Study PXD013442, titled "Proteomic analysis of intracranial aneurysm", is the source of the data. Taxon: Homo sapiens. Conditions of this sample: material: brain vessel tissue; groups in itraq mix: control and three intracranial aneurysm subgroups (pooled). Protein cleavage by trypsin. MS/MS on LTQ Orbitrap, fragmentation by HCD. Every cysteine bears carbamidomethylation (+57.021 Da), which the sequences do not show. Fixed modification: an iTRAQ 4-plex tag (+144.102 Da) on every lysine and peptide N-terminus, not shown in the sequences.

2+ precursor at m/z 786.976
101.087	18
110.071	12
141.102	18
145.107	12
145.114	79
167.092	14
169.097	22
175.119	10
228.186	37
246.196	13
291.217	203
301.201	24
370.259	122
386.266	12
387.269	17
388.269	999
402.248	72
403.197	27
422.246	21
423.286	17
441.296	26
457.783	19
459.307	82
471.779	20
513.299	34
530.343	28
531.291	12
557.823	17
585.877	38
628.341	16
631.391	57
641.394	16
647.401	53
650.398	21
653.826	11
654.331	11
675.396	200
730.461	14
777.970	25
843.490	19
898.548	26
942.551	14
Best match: EEKPAVTAAPK (0.99)
Mods: only the fixed ones | Elemental formula: C62[13C]9H121N16[15N]3O20 | Share of listed intensity explained: 87% | Bonds covered: 9 of 10
Peak identities: 388.269 is y2+, 291.217 is y1+, 675.396 is b3+, 370.259 is y2-H2O+, 459.307 is y3+, 402.248 is internal EK, 631.391 is y5+, 647.401 is a3+, 585.877 is y9++, 513.299 is b7-H2O++, 530.343 is y4+, 403.197 is b2+, 441.296 is y3-H2O+, 898.548 is y8+, 777.970 is precursor-H2O++, 169.097 is internal PA, 650.398 is y10++, 422.246 is b5++, 471.779 is b6++, 843.490 is b5+, 141.102 is internal PA-CO, 557.823 is b8++, 641.394 is y10-H2O++, 942.551 is b6+, 730.461 is y6+